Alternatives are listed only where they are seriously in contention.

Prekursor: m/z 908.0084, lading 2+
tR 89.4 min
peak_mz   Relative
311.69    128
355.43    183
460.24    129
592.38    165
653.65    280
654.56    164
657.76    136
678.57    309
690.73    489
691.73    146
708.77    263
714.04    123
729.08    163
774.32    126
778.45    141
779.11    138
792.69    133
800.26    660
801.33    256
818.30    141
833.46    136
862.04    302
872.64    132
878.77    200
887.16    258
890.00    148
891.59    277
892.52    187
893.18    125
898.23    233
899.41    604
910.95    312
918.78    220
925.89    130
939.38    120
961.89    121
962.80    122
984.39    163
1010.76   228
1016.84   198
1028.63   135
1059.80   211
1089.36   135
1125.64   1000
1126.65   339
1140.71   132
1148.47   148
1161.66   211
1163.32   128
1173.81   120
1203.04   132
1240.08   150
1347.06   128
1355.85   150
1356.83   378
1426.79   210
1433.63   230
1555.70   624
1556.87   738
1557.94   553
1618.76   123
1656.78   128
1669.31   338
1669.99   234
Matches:
1. VVAINRFPLDTEAELK (0.99)
Modifications: none | Elemental formula: C82H135N21O25 | Cleavages seen: 8 of 15 | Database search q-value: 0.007 | Species: Eubacterium maltosivorans | Precursor neutral mass: 1814.002 Da | Residues the ladder does not order: V1-R6, F7-P8, T11-E12
Assignments: 355.43 a4; 460.24 y4 or y8^2+; 653.65 b6; 678.57 b12^2+; 690.73 y6; 691.73 y6 13C; 800.26 y14-H2O^2+ or b7; 899.41 precursor-H2O^2+; 918.78 y8; 1010.76 b9; 1125.64 b10; 1126.65 b10 13C; 1355.85 b12; 1426.79 b13; 1555.70 b14; 1556.87 b14 13C; 1669.31 b15

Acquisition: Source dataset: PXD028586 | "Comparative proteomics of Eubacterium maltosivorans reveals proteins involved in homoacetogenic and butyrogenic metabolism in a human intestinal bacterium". The analysed material came from Eubacterium maltosivorans. Recorded for this sample: material: cells; time: late exponential phase. The enzyme used for digestion was trypsin. The spectra come from LTQ Orbitrap, and fragmentation was by CID. Fragment tolerance: 0.5 m/z.